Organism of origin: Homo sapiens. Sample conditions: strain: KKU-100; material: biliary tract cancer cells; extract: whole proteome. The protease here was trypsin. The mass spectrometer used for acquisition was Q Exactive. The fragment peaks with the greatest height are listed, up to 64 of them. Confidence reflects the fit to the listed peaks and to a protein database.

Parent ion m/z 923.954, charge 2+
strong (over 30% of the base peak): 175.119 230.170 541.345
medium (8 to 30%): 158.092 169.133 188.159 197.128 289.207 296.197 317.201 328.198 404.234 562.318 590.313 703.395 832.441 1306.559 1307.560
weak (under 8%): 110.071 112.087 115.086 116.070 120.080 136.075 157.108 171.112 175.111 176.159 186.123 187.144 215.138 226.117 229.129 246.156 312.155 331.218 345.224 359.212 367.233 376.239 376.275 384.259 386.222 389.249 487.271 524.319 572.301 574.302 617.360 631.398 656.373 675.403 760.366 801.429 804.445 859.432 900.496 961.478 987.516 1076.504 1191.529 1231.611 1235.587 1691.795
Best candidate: [TMT6plex]-SSWLEEDDDPVVAR (near certain)
Mods: a TMT 6/10/11-plex tag on the N-terminus; Elemental formula: C77[13C]4H124N19[15N]O29; Share of listed intensity explained: 78%; Bond coverage: 12 of 13; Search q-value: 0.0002; Organism: Homo sapiens
Ions assigned: 112.087 Imm-R-NH3, 157.108 y1-H2O, 158.092 y1-NH3, 169.133 int PV-CO, 171.112 int VA, 175.119 y1, 197.128 int PV, 229.129 y2-NH3, 230.170 tag ion, 246.156 y2, 289.207 a1, 296.197 int PVV, 312.155 int DPV, 317.201 b1, 328.198 y3-NH3, 345.224 y3, 367.233 int PVVA, 376.239 a2, 386.222 b2-H2O, 404.234 b2, 524.319 y5-NH3, 541.345 y5, 562.318 a3, 572.301 b3-H2O, 590.313 b3, 656.373 y6, 675.403 a4, 703.395 b4, 804.445 a5, 832.441 b5, 961.478 b6, 1076.504 b7, 1191.529 b8, 1306.559 b9, 1307.560 b9 isotope
Likely interfering peptide: [TMT6plex]-EQSLNVSQDLDTIR (2+, m/z 923.99): 389.249 y3, 487.271 b2, 574.302 b3, 617.360 y5, 801.429 b5, 900.496 b6